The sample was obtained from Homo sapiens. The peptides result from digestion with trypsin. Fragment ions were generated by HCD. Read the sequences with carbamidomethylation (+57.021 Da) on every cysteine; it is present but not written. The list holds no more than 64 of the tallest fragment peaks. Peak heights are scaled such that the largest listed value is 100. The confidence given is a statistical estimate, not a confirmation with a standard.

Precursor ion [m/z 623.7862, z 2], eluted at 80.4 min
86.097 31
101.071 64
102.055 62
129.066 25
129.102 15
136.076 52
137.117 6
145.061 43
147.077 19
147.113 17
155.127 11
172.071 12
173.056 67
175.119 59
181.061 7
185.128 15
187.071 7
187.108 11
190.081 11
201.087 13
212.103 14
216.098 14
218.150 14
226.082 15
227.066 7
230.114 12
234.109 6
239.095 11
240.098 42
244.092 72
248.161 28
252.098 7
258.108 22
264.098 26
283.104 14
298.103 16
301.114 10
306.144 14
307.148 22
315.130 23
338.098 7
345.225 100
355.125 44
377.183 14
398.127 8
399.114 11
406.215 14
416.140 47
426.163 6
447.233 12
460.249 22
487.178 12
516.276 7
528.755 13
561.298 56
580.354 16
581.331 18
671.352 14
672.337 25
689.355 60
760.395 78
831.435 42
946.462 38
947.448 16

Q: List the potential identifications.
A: [+43.0058]-EQDAAQTDGLR [near certain, 99%]

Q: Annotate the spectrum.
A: 175.12 y1, 345.23 y3, 460.25 y4, 561.30 y5, 689.36 y6, 760.40 y7, 831.44 y8, 946.46 y9, 173.06 b1, 301.11 b2, 416.14 b3, 487.18 b4, 671.35 y6-H2O, 672.34 y6-NH3, 528.76 y10-H2O++, 283.10 b2-H2O, 398.13 b3-H2O, 399.11 b3-NH3, 145.06 a1, 187.07 internal-DA, 212.10 internal-QT-H2O, 216.10 internal-QD-CO, 230.11 internal-QT, 244.09 internal-QD, 258.11 internal-DAA, 315.13 internal-QDA, 86.10 imm. L/I, 101.07 imm. Q, 102.06 imm. E